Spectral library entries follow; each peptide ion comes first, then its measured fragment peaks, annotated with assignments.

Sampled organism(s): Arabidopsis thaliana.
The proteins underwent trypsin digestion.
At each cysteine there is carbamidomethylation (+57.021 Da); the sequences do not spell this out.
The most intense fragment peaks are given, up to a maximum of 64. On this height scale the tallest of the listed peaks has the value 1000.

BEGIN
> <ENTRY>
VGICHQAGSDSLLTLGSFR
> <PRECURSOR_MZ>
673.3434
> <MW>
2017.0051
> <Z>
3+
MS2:
* (147.113 181)
* (157.097 272) b2
* (158.093 224) y1-NH3
* (159.090 139)
* (175.118 706) y1
* (185.091 167)
* (187.090 207)
* (197.129 169)
* (200.139 141)
* (201.122 170)
* (211.143 176)
* (216.099 138) internal-AGS
* (222.220 146)
* (224.101 167)
* (226.117 248)
* (237.120 151)
* (240.131 204)
* (244.167 172)
* (264.655 153)
* (283.140 158)
* (323.787 146)
* (327.203 193)
* (461.249 194)
* (466.242 682) y4
* (541.351 155)
* (547.732 306) b11-H2O^2+
* (579.324 507) y5
* (600.303 196)
* (619.318 275)
* (620.287 195)
* (629.274 171)
* (641.305 242)
* (655.306 241)
* (680.369 1000) y6
* (695.347 303)
* (759.430 194)
* (767.376 197)
* (793.457 604) y7
* (820.396 187)
* (822.453 385)
* (823.398 272) b8
* (823.886 556)
* (824.377 355)
* (858.436 336)
* (861.435 217)
* (878.431 217)
* (895.432 368)
* (978.437 279)
* (1025.457 227) b10
* (1112.498 222) b11
* (1125.524 326)
* (1388.687 199)
END
Posterior probability: 99%

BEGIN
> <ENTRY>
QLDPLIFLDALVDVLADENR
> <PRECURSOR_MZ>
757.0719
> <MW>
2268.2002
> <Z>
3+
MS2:
* (145.061 239)
* (157.096 303)
* (158.222 262)
* (159.076 513)
* (159.091 592)
* (160.198 222)
* (167.093 248)
* (171.113 307)
* (175.119 572) y1
* (183.148 264) internal-PL-CO
* (185.164 309) internal-LV-CO
* (197.126 315)
* (200.140 407)
* (211.145 300) internal-PL
* (213.159 354) internal-LV
* (214.156 354) a2
* (229.119 358) internal-LD
* (233.847 239)
* (242.151 344) b2
* (268.201 263)
* (270.149 271)
* (320.584 267)
* (357.178 400) b3
* (480.603 278)
* (491.809 312)
* (533.228 304) y4
* (544.238 344)
* (550.294 272)
* (604.267 777) y5
* (651.286 330)
* (680.396 776) b6
* (717.351 849) y6
* (739.366 736)
* (816.432 324)
* (885.452 337)
* (899.811 407)
* (931.446 1000) y8
* (960.517 353)
* (1030.510 702) y9
* (1143.597 551) y10
END
Posterior probability: 99%

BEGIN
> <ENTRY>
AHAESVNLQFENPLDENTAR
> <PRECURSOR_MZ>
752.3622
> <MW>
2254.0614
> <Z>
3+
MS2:
* (159.091 64)
* (167.092 72)
* (175.118 182) y1
* (183.112 60)
* (183.148 101)
* (200.138 71) internal-NL-CO
* (209.103 183) b2
* (216.097 76) internal-NT
* (226.154 86)
* (228.134 77) internal-NL
* (242.149 103) internal-LQ
* (248.140 58)
* (249.123 70) internal-FE-CO
* (272.172 82)
* (277.118 109) internal-FE
* (280.138 88) b3
* (300.170 69)
* (326.170 65) internal-PLD
* (355.167 83) b7^2+
* (362.203 67)
* (409.183 100) b4
* (411.708 167) b8^2+
* (458.229 345) y8^2+
* (461.247 130) y4
* (496.214 162) b5
* (549.273 108) b10^2+
* (572.274 75) y5-H2O
* (577.270 192) b6-H2O
* (590.288 290) y5
* (595.283 260) b6
* (655.804 325)
* (674.830 65)
* (681.332 62) a7
* (692.323 89)
* (703.889 162)
* (704.338 130)
* (705.318 477) y6
* (709.325 666) b7
* (803.412 90)
* (805.392 72)
* (818.402 259) y7
* (822.407 334) b8
* (828.383 67)
* (839.421 70)
* (898.429 66) y8-NH3
* (915.451 1000) y8
* (930.448 61)
* (933.451 123)
* (950.467 409) b9
* (984.470 70)
* (1029.494 379) y9
* (1040.462 91)
* (1097.525 89) b10
* (1141.522 77)
* (1158.536 228) y10
* (1169.505 75)
* (1192.568 66)
* (1213.555 85)
* (1226.581 65) b11
* (1277.661 68)
* (1305.603 228) y11
* (1310.590 130)
* (1340.622 84) b12
* (1348.654 65)
END
Posterior probability: 99%

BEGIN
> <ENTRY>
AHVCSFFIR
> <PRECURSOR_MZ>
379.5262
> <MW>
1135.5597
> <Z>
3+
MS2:
* (146.772 40)
* (147.113 81)
* (156.113 39)
* (158.092 75) y1-NH3
* (166.061 48)
* (175.119 474) y1
* (181.108 50) a2
* (192.076 98)
* (207.112 29)
* (209.103 592) b2
* (209.139 39) internal-HV-CO
* (209.613 23)
* (211.975 45)
* (212.140 22)
* (218.138 25) y3^2+
* (218.619 28)
* (220.607 73)
* (229.987 45)
* (232.123 86)
* (233.164 193) internal-FI-CO
* (234.150 40)
* (237.134 78) internal-HV
* (260.108 31) internal-VC
* (260.196 93)
* (261.159 42) internal-FI
* (267.150 28)
* (271.176 91) y2-NH3
* (272.175 21)
* (277.156 21)
* (283.149 39)
* (288.202 390) y2
* (308.171 378) b3
* (311.151 43)
* (325.198 55)
* (329.131 24)
* (330.177 32)
* (368.226 68)
* (377.192 82)
* (382.155 22)
* (396.221 52)
* (400.162 51)
* (400.231 58)
* (418.245 49) y3-NH3
* (423.259 36)
* (425.161 29)
* (435.270 1000) y3
* (440.208 45) a4
* (446.214 124)
* (464.222 54)
* (466.283 58)
* (467.292 28)
* (468.199 113) b4
* (495.298 25)
* (509.226 26)
* (510.214 28)
* (516.202 29)
* (522.291 31)
* (527.233 30)
* (537.221 145) b5-H2O
* (555.235 85) b5
* (582.337 103) y4
* (669.366 31) y5
* (684.285 25) b6-H2O
* (958.107 23)
END
Posterior probability: 99%